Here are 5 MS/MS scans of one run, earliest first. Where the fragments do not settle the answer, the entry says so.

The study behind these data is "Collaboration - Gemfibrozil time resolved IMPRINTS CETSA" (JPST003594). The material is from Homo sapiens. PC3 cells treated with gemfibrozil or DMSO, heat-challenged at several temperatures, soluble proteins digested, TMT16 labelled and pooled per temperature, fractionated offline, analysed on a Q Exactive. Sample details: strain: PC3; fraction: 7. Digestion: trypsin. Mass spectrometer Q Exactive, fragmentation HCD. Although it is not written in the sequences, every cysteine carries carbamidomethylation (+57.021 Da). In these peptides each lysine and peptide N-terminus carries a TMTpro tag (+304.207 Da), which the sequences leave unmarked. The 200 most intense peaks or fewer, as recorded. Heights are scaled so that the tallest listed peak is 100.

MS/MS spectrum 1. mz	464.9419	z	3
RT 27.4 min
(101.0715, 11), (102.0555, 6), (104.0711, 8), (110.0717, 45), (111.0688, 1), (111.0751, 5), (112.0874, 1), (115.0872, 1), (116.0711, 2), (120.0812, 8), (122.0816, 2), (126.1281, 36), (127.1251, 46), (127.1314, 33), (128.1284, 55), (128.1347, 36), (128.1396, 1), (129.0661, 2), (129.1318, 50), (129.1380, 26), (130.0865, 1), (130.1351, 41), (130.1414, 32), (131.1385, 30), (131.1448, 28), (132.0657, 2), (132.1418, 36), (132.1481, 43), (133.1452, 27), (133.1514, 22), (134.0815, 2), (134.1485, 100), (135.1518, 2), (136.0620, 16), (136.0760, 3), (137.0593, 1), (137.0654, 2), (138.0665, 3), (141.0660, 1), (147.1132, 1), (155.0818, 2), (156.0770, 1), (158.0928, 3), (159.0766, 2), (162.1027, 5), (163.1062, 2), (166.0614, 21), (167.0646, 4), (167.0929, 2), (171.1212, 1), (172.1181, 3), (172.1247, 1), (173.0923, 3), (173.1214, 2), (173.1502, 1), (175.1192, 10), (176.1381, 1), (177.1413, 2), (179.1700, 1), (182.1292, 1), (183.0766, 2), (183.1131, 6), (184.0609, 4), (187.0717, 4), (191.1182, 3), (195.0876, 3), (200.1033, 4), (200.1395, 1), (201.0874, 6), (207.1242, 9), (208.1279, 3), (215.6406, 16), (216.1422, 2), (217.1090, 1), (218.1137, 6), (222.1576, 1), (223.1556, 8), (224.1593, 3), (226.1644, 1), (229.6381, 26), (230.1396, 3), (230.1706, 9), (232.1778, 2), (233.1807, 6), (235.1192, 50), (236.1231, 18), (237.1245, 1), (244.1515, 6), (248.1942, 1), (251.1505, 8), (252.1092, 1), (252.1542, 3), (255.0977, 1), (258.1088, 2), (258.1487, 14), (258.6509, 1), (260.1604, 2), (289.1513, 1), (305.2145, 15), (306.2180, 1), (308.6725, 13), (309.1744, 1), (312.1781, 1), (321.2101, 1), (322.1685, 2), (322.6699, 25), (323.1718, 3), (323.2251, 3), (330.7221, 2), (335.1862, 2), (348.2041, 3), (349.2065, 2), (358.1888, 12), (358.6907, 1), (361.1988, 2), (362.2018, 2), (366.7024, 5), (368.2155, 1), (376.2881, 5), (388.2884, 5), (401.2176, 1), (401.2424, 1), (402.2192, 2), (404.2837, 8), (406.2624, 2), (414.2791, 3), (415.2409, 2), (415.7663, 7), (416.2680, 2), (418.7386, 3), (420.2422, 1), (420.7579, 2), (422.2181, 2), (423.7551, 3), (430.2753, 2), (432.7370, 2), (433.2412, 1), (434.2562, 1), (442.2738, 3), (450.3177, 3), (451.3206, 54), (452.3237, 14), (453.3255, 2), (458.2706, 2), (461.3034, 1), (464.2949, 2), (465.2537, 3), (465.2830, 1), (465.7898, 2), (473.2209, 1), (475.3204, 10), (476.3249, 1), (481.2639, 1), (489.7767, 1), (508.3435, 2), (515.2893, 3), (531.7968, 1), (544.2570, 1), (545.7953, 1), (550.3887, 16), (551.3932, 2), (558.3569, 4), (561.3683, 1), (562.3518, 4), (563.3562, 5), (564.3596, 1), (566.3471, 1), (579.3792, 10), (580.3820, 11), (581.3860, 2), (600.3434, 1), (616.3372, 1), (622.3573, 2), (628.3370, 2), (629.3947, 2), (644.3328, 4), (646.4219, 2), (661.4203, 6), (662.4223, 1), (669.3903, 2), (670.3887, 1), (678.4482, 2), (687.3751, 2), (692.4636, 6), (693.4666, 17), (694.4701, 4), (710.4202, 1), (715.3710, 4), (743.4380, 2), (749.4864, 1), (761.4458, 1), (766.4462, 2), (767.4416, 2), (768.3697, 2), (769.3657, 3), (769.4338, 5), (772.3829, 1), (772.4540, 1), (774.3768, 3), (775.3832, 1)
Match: H(+15.99)GEAQVK [highly likely, 90%]
Formula: C48[13C]14H103N13[15N]4O18
Monoisotopic mass: 1391.8018 Da
Assignments: 451.3206 y1 +K, 226.1644 y1^2+, 550.3887 y2 +V, 678.4482 y3 +Q, 749.4864 y4 +A, 458.2706 b1 +H(+15.99), 229.6381 b1^2+, 515.2893 b2 +G, 258.1487 b2^2+, 644.3328 b3 +E, 322.6699 b3^2+, 715.3710 b4 +A, 358.1888 b4^2+, 422.2181 b5^2+ +Q, 661.4203 y3-NH3, 430.2753 a1, 616.3372 a3, 687.3751 a4, 258.1088 internal GEA, 101.0715 imm(Q), 102.0555 imm(E), 110.0717 imm(H), 305.2145 tag ion, 126.1281 tag reporter, 127.1251 tag reporter, 127.1314 tag reporter, 128.1284 tag reporter, 128.1347 tag reporter, 128.1396 tag reporter, 129.1318 tag reporter, 129.1380 tag reporter, 130.1351 tag reporter, 130.1414 tag reporter, 131.1385 tag reporter, 131.1448 tag reporter, 132.1418 tag reporter, 132.1481 tag reporter, 133.1452 tag reporter, 133.1514 tag reporter, 134.1485 tag reporter, 135.1518 tag reporter, 111.0751 imm(H) isotope, 230.1396 b1^2+ isotope, 258.6509 b2^2+ isotope, 306.2180 tag ion isotope, 323.1718 b3^2+ isotope, 358.6907 b4^2+ isotope, 452.3237 y1 isotope, 453.3255 y1 2nd isotope, 551.3932 y2 isotope, 662.4223 y3-NH3 isotope

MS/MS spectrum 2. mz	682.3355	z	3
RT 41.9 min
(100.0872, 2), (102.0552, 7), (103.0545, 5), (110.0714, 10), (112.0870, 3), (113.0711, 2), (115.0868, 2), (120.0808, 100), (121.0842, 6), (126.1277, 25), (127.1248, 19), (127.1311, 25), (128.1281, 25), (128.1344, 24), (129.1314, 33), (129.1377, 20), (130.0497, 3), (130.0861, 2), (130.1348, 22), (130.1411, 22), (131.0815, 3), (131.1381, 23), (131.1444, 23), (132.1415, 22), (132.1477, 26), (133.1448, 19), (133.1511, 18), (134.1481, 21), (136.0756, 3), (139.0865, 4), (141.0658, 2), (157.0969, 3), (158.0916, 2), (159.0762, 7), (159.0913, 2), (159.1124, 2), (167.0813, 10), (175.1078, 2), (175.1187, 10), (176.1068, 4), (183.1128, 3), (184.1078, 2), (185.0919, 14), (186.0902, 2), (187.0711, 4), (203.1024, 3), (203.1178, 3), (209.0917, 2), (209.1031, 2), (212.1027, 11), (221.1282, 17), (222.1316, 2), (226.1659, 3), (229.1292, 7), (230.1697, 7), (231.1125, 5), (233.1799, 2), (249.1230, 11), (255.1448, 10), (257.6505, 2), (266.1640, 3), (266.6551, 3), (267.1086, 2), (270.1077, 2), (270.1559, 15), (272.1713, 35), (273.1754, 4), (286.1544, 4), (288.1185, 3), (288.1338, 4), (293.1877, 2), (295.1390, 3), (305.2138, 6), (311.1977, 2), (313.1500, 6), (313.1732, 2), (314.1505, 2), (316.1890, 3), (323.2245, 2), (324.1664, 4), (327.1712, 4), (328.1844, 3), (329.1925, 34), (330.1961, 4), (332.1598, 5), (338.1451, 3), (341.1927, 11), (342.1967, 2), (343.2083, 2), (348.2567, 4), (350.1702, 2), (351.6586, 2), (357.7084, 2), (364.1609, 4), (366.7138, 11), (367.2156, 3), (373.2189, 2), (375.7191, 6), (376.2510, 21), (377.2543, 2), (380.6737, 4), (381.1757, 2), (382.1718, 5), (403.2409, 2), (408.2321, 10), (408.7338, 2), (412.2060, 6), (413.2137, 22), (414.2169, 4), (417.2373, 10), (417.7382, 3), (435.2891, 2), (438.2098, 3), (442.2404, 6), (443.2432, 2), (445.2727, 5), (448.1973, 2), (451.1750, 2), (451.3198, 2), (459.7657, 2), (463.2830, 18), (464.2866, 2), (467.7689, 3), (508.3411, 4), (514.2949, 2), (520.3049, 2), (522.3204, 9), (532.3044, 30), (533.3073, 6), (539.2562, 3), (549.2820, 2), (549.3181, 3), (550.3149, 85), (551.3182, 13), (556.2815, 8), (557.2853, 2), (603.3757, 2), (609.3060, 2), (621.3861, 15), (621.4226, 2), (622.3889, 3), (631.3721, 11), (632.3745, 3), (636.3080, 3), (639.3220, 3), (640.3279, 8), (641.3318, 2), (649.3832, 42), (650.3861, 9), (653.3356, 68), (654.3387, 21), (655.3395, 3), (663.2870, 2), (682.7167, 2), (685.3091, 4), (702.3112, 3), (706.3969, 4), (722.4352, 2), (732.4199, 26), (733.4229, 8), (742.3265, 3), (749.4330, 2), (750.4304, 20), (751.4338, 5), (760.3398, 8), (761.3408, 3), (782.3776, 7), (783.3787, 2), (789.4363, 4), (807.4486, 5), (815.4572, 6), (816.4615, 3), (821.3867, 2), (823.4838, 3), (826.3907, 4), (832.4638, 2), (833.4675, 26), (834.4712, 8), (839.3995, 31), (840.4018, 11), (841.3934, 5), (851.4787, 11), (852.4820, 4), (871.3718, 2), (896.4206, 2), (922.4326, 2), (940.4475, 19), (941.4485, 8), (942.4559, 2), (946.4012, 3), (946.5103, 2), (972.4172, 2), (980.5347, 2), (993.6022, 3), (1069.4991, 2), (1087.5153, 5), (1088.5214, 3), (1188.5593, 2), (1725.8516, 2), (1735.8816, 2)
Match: ASSVTTFTGEP(+15.99)NTCPR [more likely than not, 70%]
Assignments: 175.1187 y1 +R, 272.1713 y2 +P, 760.3398 y6, 380.6737 y6^2+, 946.4012 y8 +GE, 376.2510 b1 +A, 463.2830 b2 +S, 550.3149 b3 +S, 649.3832 b4 +V, 750.4304 b5 +T, 851.4787 b6 +T, 158.0916 y1-NH3, 255.1448 y2-NH3, 742.3265 y6-H2O, 871.3718 y7-H2O, 445.2727 b2-H2O, 532.3044 b3-H2O, 631.3721 b4-H2O, 732.4199 b5-H2O, 833.4675 b6-H2O, 980.5347 b7-H2O, 348.2567 a1, 435.2891 a2, 522.3204 a3, 621.3861 a4, 722.4352 a5, 823.4838 a6, 131.0815 internal TG-CO, 141.0658 internal TG-H2O, 159.0762 internal TG, 175.1078 internal TT-CO, 185.0919 internal TT-H2O, 187.0711 internal GE, 203.1024 internal TT, 221.1282 internal TF-CO, 231.1125 internal TF-H2O, 249.1230 internal TF, 270.1077 internal TGE-H2O, 288.1185 internal TGE, 332.1598 internal TTF-H2O, 350.1702 internal TTF, 102.0552 imm(E), 112.0870 imm(R-NH3), 120.0808 imm(F), 305.2138 tag ion, 126.1277 tag reporter, 127.1248 tag reporter, 127.1311 tag reporter, 128.1281 tag reporter, 128.1344 tag reporter, 129.1314 tag reporter, 129.1377 tag reporter, 130.1348 tag reporter, 130.1411 tag reporter, 131.1381 tag reporter, 131.1444 tag reporter, 132.1415 tag reporter, 132.1477 tag reporter, 133.1448 tag reporter, 133.1511 tag reporter, 134.1481 tag reporter, 121.0842 imm(F) isotope, 222.1316 internal TF-CO isotope, 273.1754 y2 isotope, 377.2543 b1 isotope, 381.1757 y6^2+ isotope, 464.2866 b2 isotope, 533.3073 b3-H2O isotope, 551.3182 b3 isotope, 622.3889 a4 isotope, 632.3745 b4-H2O isotope, 650.3861 b4 isotope, 733.4229 b5-H2O isotope, 751.4338 b5 isotope, 761.3408 y6 isotope, 834.4712 b6-H2O isotope, 852.4820 b6 isotope

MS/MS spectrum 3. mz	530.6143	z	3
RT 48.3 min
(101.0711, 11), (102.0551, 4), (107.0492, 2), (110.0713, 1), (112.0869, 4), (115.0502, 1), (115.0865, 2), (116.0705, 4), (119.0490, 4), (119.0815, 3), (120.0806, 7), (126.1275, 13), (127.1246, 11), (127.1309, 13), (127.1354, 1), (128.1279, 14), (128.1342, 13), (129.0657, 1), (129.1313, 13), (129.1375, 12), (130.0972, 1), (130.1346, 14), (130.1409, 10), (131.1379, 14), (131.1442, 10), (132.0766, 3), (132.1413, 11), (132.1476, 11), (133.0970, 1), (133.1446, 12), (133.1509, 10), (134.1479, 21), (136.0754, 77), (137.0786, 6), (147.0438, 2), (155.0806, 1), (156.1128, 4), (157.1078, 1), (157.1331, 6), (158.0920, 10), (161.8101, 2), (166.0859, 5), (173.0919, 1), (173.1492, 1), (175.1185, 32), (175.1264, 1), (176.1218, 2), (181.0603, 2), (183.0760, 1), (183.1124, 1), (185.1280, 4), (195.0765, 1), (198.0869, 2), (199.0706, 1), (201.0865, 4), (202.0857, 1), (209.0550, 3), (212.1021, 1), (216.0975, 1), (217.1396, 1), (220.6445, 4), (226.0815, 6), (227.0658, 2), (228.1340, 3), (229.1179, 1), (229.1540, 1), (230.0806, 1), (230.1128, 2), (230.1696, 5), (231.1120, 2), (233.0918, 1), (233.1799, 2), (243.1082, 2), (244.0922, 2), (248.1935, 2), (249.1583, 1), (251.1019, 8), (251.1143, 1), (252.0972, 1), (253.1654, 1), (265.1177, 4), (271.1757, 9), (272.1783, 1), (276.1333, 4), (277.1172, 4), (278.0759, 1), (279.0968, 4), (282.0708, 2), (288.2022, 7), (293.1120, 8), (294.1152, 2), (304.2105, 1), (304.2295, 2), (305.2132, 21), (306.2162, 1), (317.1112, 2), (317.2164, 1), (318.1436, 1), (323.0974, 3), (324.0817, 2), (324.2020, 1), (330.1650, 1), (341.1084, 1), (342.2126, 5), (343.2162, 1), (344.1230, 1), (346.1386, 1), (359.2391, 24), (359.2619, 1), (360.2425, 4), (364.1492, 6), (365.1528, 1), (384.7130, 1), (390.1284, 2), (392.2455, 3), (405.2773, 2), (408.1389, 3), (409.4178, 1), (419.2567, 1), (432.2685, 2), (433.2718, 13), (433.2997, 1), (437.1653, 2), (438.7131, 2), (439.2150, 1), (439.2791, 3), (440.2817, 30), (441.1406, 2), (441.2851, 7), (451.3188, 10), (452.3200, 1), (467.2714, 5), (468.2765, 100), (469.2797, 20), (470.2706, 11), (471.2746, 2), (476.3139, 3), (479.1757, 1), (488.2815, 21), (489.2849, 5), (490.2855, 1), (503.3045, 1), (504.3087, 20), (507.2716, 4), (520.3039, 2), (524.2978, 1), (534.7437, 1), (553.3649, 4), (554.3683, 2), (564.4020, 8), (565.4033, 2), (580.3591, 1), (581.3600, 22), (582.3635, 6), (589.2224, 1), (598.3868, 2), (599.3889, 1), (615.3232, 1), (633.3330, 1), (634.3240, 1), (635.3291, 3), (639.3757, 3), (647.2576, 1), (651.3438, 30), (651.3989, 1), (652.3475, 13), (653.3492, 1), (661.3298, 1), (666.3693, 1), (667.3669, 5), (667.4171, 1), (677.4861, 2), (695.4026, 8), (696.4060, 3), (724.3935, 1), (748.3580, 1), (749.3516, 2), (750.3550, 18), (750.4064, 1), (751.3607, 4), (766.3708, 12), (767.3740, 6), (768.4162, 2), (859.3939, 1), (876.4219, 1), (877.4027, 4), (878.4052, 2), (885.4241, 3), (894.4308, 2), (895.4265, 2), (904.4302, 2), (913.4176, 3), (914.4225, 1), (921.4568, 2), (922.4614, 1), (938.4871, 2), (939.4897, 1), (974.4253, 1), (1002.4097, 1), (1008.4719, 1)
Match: YLNQDYEALR selected as M+1 [almost certain, 99%]
Formula: C65[13C]7H110N16[15N]2O22
Monoisotopic mass: 1587.8218 Da
Assignments: 175.1185 y1 +R, 288.2022 y2 +L, 359.2391 y3 +A, 488.2815 y4 +E, 651.3438 y5 +Y, 766.3708 y6 +D, 894.4308 y7 +Q, 1008.4719 y8 +N, 468.2765 b1 +Y, 581.3600 b2 +L, 695.4026 b3 +N, 938.4871 b5 +QD, 157.1078 y1-H2O, 158.0920 y1-NH3, 271.1757 y2-NH3, 342.2126 y3-NH3, 470.2706 y4-H2O, 633.3330 y5-H2O, 634.3240 y5-NH3, 748.3580 y6-H2O, 749.3516 y6-NH3, 876.4219 y7-H2O, 877.4027 y7-NH3, 438.7131 y7-H2O^2+, 921.4568 b5-NH3, 440.2817 a1, 553.3649 a2, 157.1331 internal AL-CO, 173.0919 internal EA-CO, 183.0760 internal EA-H2O, 185.1280 internal AL, 201.0865 internal EA, 216.0975 internal QD-CO, 228.1340 internal LN, 243.1082 internal NQ, 244.0922 internal QD, 251.1019 internal DY-CO, 265.1177 internal YE-CO, 279.0968 internal DY, 293.1120 internal YE, 346.1386 internal YEA-H2O, 364.1492 internal YEA, 390.1284 internal DYE-H2O, 408.1389 internal DYE, 479.1757 internal DYEA, 101.0711 imm(Q), 102.0551 imm(E), 112.0869 imm(R-NH3), 136.0754 imm(Y), 305.2132 tag ion, 126.1275 tag reporter, 127.1246 tag reporter, 127.1309 tag reporter, 127.1354 tag reporter, 128.1279 tag reporter, 128.1342 tag reporter, 129.1313 tag reporter, 129.1375 tag reporter, 130.1346 tag reporter, 130.1409 tag reporter, 131.1379 tag reporter, 131.1442 tag reporter, 132.1413 tag reporter, 132.1476 tag reporter, 133.1446 tag reporter, 133.1509 tag reporter, 134.1479 tag reporter, 137.0786 imm(Y) isotope, 176.1218 y1 isotope, 272.1783 y2-NH3 isotope, 294.1152 internal YE isotope, 306.2162 tag ion isotope, 343.2162 y3-NH3 isotope, 360.2425 y3 isotope, 365.1528 internal YEA isotope, 439.2150 y7-H2O^2+ isotope, 441.2851 a1 isotope, 469.2797 b1 isotope, 471.2746 y4-H2O isotope, 489.2849 y4 isotope, 490.2855 y4 2nd isotope, 554.3683 a2 isotope, 582.3635 b2 isotope, 635.3291 y5-NH3 isotope, 652.3475 y5 isotope, 653.3492 y5 2nd isotope, 696.4060 b3 isotope, 750.3550 y6-NH3 isotope, 751.3607 y6-NH3 2nd isotope, 767.3740 y6 isotope, 878.4052 y7-NH3 isotope, 895.4265 y7 isotope, 922.4614 b5-NH3 isotope, 939.4897 b5 isotope

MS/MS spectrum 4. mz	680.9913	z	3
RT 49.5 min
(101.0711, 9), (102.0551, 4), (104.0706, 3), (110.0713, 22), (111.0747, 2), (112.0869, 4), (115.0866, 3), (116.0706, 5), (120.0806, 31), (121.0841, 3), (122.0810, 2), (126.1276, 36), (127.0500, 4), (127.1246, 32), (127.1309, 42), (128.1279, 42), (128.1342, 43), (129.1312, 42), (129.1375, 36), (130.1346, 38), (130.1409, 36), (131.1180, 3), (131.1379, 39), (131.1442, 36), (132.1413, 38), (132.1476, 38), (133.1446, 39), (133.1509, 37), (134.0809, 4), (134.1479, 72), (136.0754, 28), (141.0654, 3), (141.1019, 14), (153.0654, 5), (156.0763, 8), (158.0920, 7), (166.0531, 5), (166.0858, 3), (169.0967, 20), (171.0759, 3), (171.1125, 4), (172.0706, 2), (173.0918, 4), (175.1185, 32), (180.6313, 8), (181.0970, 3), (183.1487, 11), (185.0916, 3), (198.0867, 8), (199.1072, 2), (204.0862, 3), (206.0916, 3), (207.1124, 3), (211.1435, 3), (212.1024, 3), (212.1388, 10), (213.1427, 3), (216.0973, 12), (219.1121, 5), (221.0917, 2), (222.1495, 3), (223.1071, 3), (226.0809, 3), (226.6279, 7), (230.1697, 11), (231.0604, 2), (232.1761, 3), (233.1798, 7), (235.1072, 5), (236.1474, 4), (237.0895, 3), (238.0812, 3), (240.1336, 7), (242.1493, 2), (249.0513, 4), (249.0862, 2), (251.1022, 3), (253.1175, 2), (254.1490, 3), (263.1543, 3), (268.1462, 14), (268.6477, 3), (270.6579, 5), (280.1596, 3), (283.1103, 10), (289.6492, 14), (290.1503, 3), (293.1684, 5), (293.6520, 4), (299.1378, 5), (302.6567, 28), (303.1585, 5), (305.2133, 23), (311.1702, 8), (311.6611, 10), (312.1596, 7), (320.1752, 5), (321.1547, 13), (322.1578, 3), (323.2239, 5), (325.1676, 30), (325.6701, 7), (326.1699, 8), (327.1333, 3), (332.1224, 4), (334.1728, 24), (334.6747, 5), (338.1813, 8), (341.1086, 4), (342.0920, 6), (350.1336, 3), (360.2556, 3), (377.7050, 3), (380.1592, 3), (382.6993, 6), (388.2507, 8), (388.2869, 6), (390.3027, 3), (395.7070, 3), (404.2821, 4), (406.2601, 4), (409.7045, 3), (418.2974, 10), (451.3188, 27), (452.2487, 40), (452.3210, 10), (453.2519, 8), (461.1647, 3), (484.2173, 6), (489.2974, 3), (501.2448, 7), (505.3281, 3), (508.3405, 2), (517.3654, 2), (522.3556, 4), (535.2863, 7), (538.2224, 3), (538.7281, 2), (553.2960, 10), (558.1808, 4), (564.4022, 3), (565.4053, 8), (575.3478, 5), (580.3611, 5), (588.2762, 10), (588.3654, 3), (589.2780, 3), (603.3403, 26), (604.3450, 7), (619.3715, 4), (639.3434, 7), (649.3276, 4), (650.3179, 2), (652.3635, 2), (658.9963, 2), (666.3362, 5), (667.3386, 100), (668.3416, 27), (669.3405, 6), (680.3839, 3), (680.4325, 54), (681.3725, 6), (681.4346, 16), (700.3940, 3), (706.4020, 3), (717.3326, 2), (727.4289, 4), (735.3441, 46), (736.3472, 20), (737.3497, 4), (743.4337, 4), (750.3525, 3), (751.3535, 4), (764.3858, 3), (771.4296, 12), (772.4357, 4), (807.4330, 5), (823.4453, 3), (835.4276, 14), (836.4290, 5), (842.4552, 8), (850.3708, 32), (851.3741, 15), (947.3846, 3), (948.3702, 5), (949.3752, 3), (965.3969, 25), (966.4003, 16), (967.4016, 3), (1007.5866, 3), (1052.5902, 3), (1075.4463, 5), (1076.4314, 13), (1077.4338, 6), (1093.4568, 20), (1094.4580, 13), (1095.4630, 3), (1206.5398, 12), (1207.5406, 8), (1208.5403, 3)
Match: M(+15.99)TNPAIQN(+0.98)DFSYYR [almost certain, 99%]
Formula: C84[13C]7H134N20[15N]2O29S
Monoisotopic mass: 2039.9583 Da
Assignments: 175.1185 y1 +R, 338.1813 y2 +Y, 501.2448 y3 +Y, 588.2762 y4 +S, 735.3441 y5 +F, 850.3708 y6 +D, 965.3969 y7 +N(+0.98), 1093.4568 y8 +Q, 1206.5398 y9 +I, 452.2487 b1 +M(+15.99), 553.2960 b2 +T, 667.3386 b3 +N, 764.3858 b4 +P, 835.4276 b5 +A, 158.0920 y1-NH3, 321.1547 y2-NH3, 484.2173 y3-NH3, 717.3326 y5-H2O, 947.3846 y7-H2O, 948.3702 y7-NH3, 1075.4463 y8-H2O, 1076.4314 y8-NH3, 538.2224 y8-H2O^2+, 489.2974 b2-CH4SO, 535.2863 b2-H2O, 603.3403 b3-CH4SO, 649.3276 b3-H2O, 650.3179 b3-NH3, 700.3940 b4-CH4SO, 771.4296 b5-CH4SO, 639.3434 a3, 807.4330 a5, 141.1019 internal PA-CO, 169.0967 internal PA, 198.0867 internal TN-H2O, 207.1124 internal FS-CO, 212.1024 internal NP, 216.0973 internal TN, 223.1071 internal SY-CO, 231.0604 internal N(+0.98)D, 235.1072 internal FS, 242.1493 internal IQ, 251.1022 internal SY, 299.1378 internal YY-CO, 327.1333 internal YY, 332.1224 internal DFS-H2O, 350.1336 internal DFS, 101.0711 imm(Q), 112.0869 imm(R-NH3), 120.0806 imm(F), 136.0754 imm(Y), 305.2133 tag ion, 126.1276 tag reporter, 127.1246 tag reporter, 127.1309 tag reporter, 128.1279 tag reporter, 128.1342 tag reporter, 129.1312 tag reporter, 129.1375 tag reporter, 130.1346 tag reporter, 130.1409 tag reporter, 131.1379 tag reporter, 131.1442 tag reporter, 132.1413 tag reporter, 132.1476 tag reporter, 133.1446 tag reporter, 133.1509 tag reporter, 134.1479 tag reporter, 121.0841 imm(F) isotope, 322.1578 y2-NH3 isotope, 453.2519 b1 isotope, 538.7281 y8-H2O^2+ isotope, 589.2780 y4 isotope, 604.3450 b3-CH4SO isotope, 668.3416 b3 isotope, 669.3405 b3 2nd isotope, 736.3472 y5 isotope, 737.3497 y5 2nd isotope, 772.4357 b5-CH4SO isotope, 836.4290 b5 isotope, 851.3741 y6 isotope, 949.3752 y7-NH3 isotope, 966.4003 y7 isotope, 967.4016 y7 2nd isotope, 1077.4338 y8-NH3 isotope, 1094.4580 y8 isotope, 1095.4630 y8 2nd isotope, 1207.5406 y9 isotope, 1208.5403 y9 2nd isotope

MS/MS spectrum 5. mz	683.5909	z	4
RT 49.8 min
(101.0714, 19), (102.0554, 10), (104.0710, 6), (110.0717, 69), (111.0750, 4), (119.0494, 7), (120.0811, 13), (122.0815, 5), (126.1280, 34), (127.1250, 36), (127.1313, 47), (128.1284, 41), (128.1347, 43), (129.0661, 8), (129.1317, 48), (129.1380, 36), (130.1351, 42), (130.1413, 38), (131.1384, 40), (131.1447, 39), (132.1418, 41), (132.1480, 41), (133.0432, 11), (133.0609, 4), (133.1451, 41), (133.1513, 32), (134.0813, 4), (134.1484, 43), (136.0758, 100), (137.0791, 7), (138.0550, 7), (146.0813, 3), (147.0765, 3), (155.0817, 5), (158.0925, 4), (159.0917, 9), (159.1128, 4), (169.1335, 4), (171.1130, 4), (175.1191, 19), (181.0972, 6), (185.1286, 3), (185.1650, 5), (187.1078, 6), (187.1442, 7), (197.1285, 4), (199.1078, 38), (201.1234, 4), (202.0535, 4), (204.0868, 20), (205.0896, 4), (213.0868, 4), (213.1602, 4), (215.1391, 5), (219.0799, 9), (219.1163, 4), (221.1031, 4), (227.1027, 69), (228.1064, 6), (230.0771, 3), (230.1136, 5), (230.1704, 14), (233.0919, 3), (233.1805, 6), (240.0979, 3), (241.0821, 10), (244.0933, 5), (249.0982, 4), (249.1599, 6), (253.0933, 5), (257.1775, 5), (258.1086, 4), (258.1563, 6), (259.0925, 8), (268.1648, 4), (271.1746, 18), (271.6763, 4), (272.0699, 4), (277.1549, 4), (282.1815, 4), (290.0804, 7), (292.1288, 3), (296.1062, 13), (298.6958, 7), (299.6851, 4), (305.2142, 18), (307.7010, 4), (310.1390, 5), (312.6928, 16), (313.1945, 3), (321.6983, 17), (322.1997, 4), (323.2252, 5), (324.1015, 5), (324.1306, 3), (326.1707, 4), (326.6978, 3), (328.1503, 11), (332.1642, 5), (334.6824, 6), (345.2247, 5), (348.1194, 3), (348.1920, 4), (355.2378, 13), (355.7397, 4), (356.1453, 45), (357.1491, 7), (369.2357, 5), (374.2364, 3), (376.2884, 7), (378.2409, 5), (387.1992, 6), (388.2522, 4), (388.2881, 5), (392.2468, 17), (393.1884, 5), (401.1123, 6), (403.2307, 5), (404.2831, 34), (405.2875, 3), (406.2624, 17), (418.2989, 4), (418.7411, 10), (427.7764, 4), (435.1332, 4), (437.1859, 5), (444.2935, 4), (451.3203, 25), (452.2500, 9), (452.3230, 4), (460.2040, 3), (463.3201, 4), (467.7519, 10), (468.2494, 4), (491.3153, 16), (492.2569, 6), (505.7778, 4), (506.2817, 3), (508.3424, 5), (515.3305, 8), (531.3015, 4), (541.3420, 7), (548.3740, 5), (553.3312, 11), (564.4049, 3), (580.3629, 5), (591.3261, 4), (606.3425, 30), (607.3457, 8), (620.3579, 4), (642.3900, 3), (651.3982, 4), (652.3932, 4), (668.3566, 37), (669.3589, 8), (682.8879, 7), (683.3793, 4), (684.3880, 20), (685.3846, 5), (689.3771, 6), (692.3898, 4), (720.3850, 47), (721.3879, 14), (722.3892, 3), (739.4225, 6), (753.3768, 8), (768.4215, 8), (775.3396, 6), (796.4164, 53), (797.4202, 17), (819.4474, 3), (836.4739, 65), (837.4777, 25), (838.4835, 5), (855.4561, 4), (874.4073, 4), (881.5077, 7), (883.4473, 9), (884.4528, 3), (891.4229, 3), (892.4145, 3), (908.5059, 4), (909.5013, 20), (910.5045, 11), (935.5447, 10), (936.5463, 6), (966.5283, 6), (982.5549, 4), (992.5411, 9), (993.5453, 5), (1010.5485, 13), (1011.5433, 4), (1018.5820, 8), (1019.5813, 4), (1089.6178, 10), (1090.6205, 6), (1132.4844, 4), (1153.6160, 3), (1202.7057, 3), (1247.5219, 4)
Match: SVDDYQECYLAM(+15.99)VPSHAVVAR selected as M+1 [highly likely, 90%]
Formula: C112[13C]7H185N29[15N]2O38S2
Monoisotopic mass: 2729.3114 Da
Assignments: 175.1191 y1 +R, 345.2247 y3 +VA, 444.2935 y4 +V, 515.3305 y5 +A, 652.3932 y6 +H, 326.6978 y6^2+, 739.4225 y7 +S, 836.4739 y8 +P, 418.7411 y8^2+, 935.5447 y9 +V, 1153.6160 y11 +AM(+15.99), 392.2468 b1 +S, 491.3153 b2 +V, 606.3425 b3 +D, 158.0925 y1-NH3, 819.4474 y8-NH3, 1018.5820 y10-CH4SO, 1089.6178 y11-CH4SO, 1202.7057 y12-CH4SO, 463.3201 a2, 332.1642 internal LAM(+15.99), 348.1920 internal YLA, 393.1884 internal PSHA, 437.1859 internal CYL, 492.2569 internal PSHAV, 591.3261 internal PSHAVV, 101.0714 imm(Q), 102.0554 imm(E), 110.0717 imm(H), 133.0432 imm(C(cam)), 136.0758 imm(Y), 305.2142 tag ion, 126.1280 tag reporter, 127.1250 tag reporter, 127.1313 tag reporter, 128.1284 tag reporter, 128.1347 tag reporter, 129.1317 tag reporter, 129.1380 tag reporter, 130.1351 tag reporter, 130.1413 tag reporter, 131.1384 tag reporter, 131.1447 tag reporter, 132.1418 tag reporter, 132.1480 tag reporter, 133.1451 tag reporter, 133.1513 tag reporter, 134.1484 tag reporter, 111.0750 imm(H) isotope, 137.0791 imm(Y) isotope, 607.3457 b3 isotope, 837.4777 y8 isotope, 838.4835 y8 2nd isotope, 936.5463 y9 isotope, 1019.5813 y10-CH4SO isotope, 1090.6205 y11-CH4SO isotope